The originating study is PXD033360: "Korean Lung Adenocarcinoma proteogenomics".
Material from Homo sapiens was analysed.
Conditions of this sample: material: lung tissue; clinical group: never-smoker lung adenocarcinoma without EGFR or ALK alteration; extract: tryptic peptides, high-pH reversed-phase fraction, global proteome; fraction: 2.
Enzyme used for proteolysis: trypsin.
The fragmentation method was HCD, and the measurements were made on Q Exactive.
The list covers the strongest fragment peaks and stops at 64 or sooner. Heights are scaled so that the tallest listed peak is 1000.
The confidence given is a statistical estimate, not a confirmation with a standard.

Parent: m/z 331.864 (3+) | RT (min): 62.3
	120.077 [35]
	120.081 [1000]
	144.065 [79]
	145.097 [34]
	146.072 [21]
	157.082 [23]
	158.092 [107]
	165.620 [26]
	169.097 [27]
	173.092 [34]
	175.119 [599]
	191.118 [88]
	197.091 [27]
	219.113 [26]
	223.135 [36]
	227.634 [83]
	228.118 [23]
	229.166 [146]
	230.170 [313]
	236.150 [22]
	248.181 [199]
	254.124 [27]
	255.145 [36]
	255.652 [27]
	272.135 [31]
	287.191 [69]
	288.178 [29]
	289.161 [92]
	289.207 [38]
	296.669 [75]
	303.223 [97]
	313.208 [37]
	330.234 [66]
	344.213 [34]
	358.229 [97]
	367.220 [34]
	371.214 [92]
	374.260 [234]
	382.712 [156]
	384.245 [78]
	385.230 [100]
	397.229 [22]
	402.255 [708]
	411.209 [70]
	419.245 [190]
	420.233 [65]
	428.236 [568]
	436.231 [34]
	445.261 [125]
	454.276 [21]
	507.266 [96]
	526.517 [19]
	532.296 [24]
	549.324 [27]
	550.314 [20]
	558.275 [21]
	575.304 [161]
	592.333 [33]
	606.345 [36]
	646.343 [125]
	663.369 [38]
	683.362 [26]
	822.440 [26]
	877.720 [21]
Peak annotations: immonium F = 120.081, y1-NH3+ = 158.092, y1+ = 175.119, int. AF-CO = 191.118, int. AF = 219.113, y4++ = 223.135, intact tag = 230.170, y5++ = 296.669, a1+ = 303.223, y2-H2O+ = 313.208, y3-NH3+ = 371.214, a2+ = 374.260, b2-H2O+ = 384.245, b2+ = 402.255, y4-NH3+ = 428.236, y4+ = 445.261, b3+ = 549.324, y5-NH3+ = 575.304, y5+ = 592.333, b4+ = 606.345, y6-NH3+ = 646.343, b5+ = 663.369
Candidate: [TMT6plex]-TAFGGRR (high)
Mods: a TMT 6/10/11-plex tag on the N-terminus
Chemical formula: C40[13C]4H73N14[15N]O11
Calculated monoisotopic mass: 992.5719 Da
Share of listed intensity explained: 67%
Protein: Coagulation factor XIII A chain (F13A1, P00488)